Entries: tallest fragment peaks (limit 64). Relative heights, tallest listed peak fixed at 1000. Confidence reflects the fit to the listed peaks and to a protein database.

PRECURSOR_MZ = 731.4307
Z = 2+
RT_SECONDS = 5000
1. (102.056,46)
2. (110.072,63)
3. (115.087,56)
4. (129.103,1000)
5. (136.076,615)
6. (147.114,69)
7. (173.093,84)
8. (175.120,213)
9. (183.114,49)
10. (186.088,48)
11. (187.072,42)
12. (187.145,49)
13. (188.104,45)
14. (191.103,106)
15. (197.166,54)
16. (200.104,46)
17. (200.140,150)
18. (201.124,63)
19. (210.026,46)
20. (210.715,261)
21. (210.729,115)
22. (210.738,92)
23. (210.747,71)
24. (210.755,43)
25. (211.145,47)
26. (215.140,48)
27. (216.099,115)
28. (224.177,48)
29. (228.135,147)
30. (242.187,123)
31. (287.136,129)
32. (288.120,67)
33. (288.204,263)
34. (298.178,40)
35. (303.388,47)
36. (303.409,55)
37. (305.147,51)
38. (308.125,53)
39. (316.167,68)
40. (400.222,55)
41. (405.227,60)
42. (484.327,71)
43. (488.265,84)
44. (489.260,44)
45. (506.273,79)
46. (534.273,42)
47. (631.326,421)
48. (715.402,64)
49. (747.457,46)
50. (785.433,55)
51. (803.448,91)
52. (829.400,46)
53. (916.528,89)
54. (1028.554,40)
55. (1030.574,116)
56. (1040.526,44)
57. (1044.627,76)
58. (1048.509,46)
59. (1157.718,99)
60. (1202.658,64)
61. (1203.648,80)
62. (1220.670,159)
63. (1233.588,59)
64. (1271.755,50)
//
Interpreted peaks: 110.072 imm H, 173.093 y2-H2O, 191.103 y2, 224.177 b2-H2O, 242.187 b2, 287.136 y3-H2O, 288.120 y3-NH3, 298.178 int. PTV, 305.147 y3, 400.222 y4-H2O, 405.227 int. PLGH, 506.273 int. PLGHT, 715.402 y7, 747.457 b7, 1044.627 b10, 1157.718 b11, 1202.658 y12-H2O, 1203.648 y12-NH3, 1220.670 y12, 1271.755 b12
Candidates, best first:
  KIPLGHTPTVLNTA - 80%

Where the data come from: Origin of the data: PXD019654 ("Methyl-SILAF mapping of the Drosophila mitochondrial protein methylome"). In terms of species, the sample is from Drosophila melanogaster. For digestion, trypsin was used. Fragmentation was done with HCD.